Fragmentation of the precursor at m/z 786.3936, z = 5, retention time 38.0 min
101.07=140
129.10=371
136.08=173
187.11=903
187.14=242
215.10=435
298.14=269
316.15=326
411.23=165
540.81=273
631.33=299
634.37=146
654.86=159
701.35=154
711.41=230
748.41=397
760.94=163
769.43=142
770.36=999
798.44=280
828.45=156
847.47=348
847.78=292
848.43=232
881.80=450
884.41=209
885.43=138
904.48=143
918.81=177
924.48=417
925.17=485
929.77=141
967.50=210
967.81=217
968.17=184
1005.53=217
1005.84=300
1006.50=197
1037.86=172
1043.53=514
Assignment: DVTLGNTVNNEQCFSSGVKEGEVVIIDGMHKVRPGAK
Match confidence: probable
Mods: none
Precursor error: -7.7 ppm
Cleavages seen: 15 of 36
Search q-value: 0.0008
From protein: Efflux transporter, RND family, MFP subunit (Amuc_2029, B2UP68)
Species: Akkermansia muciniphila
Observed mass: 3926.932 Da
Peaks accounted for:
* 101.07 = imm Q
* 129.10 = y(1)-H2O
* 187.11 = a(2)
* 215.10 = b(2)
* 298.14 = b(3)-H2O
* 316.15 = b(3)
* 411.23 = b(4)-H2O
* 540.81 = y(10)++
* 654.86 = y(12)++
* 701.35 = b(7)
* 711.41 = y(13)++
* 760.94 = y(14)++
* 769.43 = y(22)+++
* 798.44 = y(23)+++
* 847.47 = y(24)+++
* 881.80 = y(25)+++
* 924.48 = y(26)+++
* 967.50 = y(27)+++
* 1005.53 = y(28)+++
* 1043.53 = y(29)+++

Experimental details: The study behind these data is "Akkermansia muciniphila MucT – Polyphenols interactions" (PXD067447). The analysed material came from Akkermansia muciniphila ATCC BAA-835. Sample details: strain: MucT (ATCC BAA-835); material: cells; medium: basal medium; treatment: vehicle control; time: 21 h. The protein sample was treated with trypsin for digestion. Fragment spectra were generated by HCD and measured on Orbitrap Exploris 480.